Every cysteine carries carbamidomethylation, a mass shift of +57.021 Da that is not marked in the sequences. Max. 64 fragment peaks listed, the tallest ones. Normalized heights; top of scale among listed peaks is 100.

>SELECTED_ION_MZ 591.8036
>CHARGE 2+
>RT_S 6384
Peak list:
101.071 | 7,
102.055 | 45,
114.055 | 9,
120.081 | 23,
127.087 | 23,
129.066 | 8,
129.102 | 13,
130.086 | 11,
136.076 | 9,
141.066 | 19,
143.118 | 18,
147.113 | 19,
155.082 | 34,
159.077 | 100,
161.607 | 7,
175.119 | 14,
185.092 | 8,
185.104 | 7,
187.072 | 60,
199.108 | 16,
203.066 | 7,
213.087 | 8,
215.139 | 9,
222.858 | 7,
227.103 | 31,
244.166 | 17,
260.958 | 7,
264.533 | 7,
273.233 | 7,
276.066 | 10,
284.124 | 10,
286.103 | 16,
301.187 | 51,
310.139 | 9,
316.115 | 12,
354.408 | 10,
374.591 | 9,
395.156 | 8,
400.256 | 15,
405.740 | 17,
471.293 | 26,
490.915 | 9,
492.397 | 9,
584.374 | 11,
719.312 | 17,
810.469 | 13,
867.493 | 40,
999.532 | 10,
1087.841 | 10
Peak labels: 147.11 = y1, 244.17 = y2, 301.19 = y3, 400.26 = y4, 471.29 = y5, 584.37 = y6, 810.47 = y8, 405.74 = y8++, 867.49 = y9, 187.07 = b2, 316.12 = b3, 129.10 = y1-H2O, 130.09 = y1-NH3, 159.08 = a2, 127.09 = internal-GP-CO, 155.08 = internal-GP, 199.11 = internal-PE-CO, 227.10 = internal-PE, 284.12 = internal-EGP, 102.06 = imm(E)
Hits: {"DAEGPEIAVGPK": "99%"}
Modifications: none
Theoretical neutral mass: 1181.5928 Da
Mass error: -0.1 ppm
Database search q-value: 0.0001
Stretches of unproven order: D1-A2, P5-E6

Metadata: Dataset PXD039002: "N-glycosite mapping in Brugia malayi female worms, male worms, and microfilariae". The analysed material came from Brugia malayi. The study maps N-linked glycosylation sites across the proteome of the filarial parasite Brugia malayi at three host stages: adult female worms, adult male worms and microfilariae. Tryptic peptides were deglycosylated with PNGase F in 18O water, either without enrichment (total) or after Fbs1-GYR enrichment of N-glycopeptides. Each stage sample was a pooled lysate analysed in technical triplicate. Conditions of this sample: material: whole worms; time: adult male; treatment: PNGase F deglycosylation in 18O water; extract: total tryptic peptides (no enrichment). The digest was prepared with trypsin. The experiment used Q Exactive as its mass spectrometer.